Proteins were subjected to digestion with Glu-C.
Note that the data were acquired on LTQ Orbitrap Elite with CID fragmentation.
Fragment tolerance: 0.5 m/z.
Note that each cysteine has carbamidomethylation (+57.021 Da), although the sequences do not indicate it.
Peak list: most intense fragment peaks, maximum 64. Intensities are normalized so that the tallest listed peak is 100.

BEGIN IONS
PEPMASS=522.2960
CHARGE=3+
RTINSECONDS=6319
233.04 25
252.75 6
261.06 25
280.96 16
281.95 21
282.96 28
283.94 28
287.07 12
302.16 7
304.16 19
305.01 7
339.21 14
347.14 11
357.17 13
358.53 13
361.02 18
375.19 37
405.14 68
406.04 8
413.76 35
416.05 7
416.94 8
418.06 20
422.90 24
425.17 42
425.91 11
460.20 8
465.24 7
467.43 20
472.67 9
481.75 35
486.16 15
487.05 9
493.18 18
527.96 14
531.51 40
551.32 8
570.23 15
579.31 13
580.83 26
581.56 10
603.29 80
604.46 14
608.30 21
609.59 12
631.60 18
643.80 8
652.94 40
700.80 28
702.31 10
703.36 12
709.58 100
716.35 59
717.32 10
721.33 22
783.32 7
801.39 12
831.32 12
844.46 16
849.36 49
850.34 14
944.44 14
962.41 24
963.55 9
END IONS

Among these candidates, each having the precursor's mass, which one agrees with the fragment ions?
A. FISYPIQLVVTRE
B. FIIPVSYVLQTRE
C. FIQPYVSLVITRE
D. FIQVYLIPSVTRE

A
Ion types: b and y; matched: 18 for A, 6 for B, 6 for C and 7 for D.

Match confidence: 0.99
Assignments: 233.04 a2 | 252.75 y4++ | 261.06 b2 | 287.07 y2-NH3 | 302.16 y5++ | 304.16 y2 | 405.14 y3 | 406.04 y3 iso1 | 422.90 y7++ | 425.17 b7++ | 472.67 b8-H2O++ | 481.75 b8++ | 486.16 y4-H2O | 493.18 b4-H2O | 527.96 y9++ | 531.51 b9++ | 580.83 b10++ | 603.29 y5 | 604.46 y5 iso1 | 608.30 b5 | 609.59 y10++ | 643.80 y11-H2O++ | 652.94 y11++ | 703.36 b6-H2O | 709.58 y12++ or b12++ | 716.35 y6 | 717.32 y6 iso1 | 721.33 b6 | 844.46 y7 | 849.36 b7 | 850.34 b7 iso1 | 944.44 b8-H2O | 962.41 b8 | 963.55 b8 iso1